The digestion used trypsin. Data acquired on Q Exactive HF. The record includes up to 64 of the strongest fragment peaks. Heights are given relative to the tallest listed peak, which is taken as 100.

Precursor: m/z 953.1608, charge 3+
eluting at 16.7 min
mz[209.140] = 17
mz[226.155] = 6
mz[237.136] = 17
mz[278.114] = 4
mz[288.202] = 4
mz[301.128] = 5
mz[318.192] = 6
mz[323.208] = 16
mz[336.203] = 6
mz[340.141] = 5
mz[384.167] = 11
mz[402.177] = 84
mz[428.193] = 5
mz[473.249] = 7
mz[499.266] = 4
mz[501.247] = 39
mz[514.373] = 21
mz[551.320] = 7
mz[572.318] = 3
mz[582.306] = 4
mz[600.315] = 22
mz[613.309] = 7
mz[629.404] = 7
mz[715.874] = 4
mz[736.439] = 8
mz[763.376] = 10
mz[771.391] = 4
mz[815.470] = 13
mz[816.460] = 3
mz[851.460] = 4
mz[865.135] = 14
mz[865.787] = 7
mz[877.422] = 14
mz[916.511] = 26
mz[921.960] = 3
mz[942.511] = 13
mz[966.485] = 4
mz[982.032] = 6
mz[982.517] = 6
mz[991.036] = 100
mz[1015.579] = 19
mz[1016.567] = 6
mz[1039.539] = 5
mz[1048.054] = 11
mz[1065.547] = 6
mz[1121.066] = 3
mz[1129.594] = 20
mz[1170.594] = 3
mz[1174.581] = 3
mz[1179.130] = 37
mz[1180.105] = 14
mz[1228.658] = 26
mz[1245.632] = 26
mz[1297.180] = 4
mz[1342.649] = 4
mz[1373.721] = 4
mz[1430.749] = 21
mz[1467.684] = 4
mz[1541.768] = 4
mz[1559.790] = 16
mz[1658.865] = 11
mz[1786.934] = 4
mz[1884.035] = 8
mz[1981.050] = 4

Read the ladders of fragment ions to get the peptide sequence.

With m/z 953.1608 and charge 3+, the precursor has a neutral mass of 2856.461 Da.

y series, C-terminal end first, starting from the mass of water plus a proton (19.018):
y2 288.202: +269.184 = a mass that would fit L/I + R
y4 514.373: +226.171 = tentatively L/I + L/I
y5 629.404: +115.031 = D
y 815.470: +186.066 = a mass that would fit W, or A + D, or E + G
y 916.511: +101.041 = T
y 1015.579: +99.068 = V
y 1245.632: +230.053 = tentatively D + D
y 1373.721: +128.089 = K
y 1430.749: +57.028 = G
y 1559.790: +129.041 = E
y 1658.865: +99.075 = V
y 1981.050: +322.185 = a gap of unknown composition
Subtract the last y ion from the whole peptide (MH+): 876.42 = a gap of unknown composition

b series, read from the N-terminus, starting from a proton (1.007):
b 402.177: +401.170 = a gap of unknown composition
b 501.247: +99.070 = V
b 600.315: +99.068 = V
b 763.376: +163.061 = Y
b 877.422: +114.046 = N

These steps get as far as {401.170}VVYN{322.185}VEGK{230.053}VT{186.066}D{226.171}{269.184}, leaving the gaps open.

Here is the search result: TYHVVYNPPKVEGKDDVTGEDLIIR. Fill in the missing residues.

Gap 401.170 -> TYH (401.170)
Gap 322.185 -> PPK (322.200)
Gap 230.053 -> DD (230.054)
Gap 186.066 -> GE (186.064)
Gap 226.171 -> LI (226.168)
Gap 269.184 -> IR (269.185)
Total: 2856.466 Da calculated, 2856.461 Da from the precursor.

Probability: 99%
Ions assigned: 209.14 internal-HV-CO; 226.16 internal-PK; 237.14 internal-HV; 278.11 internal-YN; 288.20 y2; 301.13 internal-YH; 323.21 internal-PPK; 336.20 internal-HVV; 384.17 b3-H2O; 402.18 b3; 473.25 a4; 499.27 internal-YHVV; 501.25 b4; 514.37 y4; 551.32 internal-PPKVE; 572.32 a5; 582.31 b5-H2O; 600.32 b5; 629.40 y5; 715.87 y13++; 763.38 b6; 771.39 y14-H2O++; 815.47 y7; 877.42 b7; 916.51 y8; 921.96 b16++; 942.51 y17++; 982.03 y18-H2O++; 982.52 y18-NH3++; 991.04 y18++; 1015.58 y9; 1039.54 y19-NH3++; 1048.05 y19++; 1121.07 y20-NH3++; 1129.59 y20++; 1170.59 y21-NH3++; 1179.13 y21++; 1228.66 y22++; 1245.63 y11; 1297.18 y23++; 1373.72 y12; 1430.75 y13; 1541.77 y14-H2O; 1559.79 y14; 1658.87 y15; 1786.93 y16; 1884.04 y17; 1981.05 y18